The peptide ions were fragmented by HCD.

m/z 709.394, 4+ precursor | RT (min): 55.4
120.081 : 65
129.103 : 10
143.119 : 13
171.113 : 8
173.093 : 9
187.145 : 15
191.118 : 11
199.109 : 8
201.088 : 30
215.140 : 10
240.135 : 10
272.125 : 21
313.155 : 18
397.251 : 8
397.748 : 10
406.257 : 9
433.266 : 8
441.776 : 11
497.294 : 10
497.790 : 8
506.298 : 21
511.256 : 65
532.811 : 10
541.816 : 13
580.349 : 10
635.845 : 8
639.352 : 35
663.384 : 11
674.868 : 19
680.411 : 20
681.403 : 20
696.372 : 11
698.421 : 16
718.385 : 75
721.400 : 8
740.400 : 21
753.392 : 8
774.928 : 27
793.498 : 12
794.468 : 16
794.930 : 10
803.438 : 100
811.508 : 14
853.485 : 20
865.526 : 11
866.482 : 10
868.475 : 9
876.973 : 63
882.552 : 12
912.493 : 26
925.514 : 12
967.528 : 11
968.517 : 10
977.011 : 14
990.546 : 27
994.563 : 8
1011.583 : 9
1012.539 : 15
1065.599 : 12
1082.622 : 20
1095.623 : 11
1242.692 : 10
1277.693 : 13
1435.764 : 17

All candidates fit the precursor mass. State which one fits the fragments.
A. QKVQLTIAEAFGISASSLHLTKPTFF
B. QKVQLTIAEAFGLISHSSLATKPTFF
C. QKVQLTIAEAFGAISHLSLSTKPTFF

A fits best. Matched ions (b and y): 25 for A, 21 for B and 20 for C.

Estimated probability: 99%
Peak labels: 313.16 y2, 511.26 y4, 639.35 y5, 740.40 y6, 853.49 y7, 990.55 y8, 1277.69 y11, 674.87 y12(2+), 1435.76 y13, 718.39 y13(2+), 774.93 y14(2+), 803.44 y15(2+), 876.97 y16(2+), 912.49 y17(2+), 977.01 y18(2+), 1012.54 y19(2+), 698.42 b6, 811.51 b7, 406.26 b7(2+), 882.55 b8, 441.78 b8(2+), 1011.58 b9, 506.30 b9(2+), 1082.62 b10, 541.82 b10(2+), 794.93 y15-NH3(2+), 240.14 b2-NH3, 580.35 b5-NH3, 680.41 b6-H2O, 793.50 b7-H2O, 397.25 b7-H2O(2+), 865.53 b8-NH3, 433.27 b8-NH3(2+), 994.56 b9-NH3, 497.29 b9-H2O(2+), 1065.60 b10-NH3, 532.81 b10-H2O(2+), 143.12 int(GI-CO), 171.11 int(GI), 173.09 int(AE-CO), 187.15 int(LT-CO), 199.11 int(PT), 201.09 int(AE), 215.14 int(LT), 272.13 int(AEA), 120.08 immonium F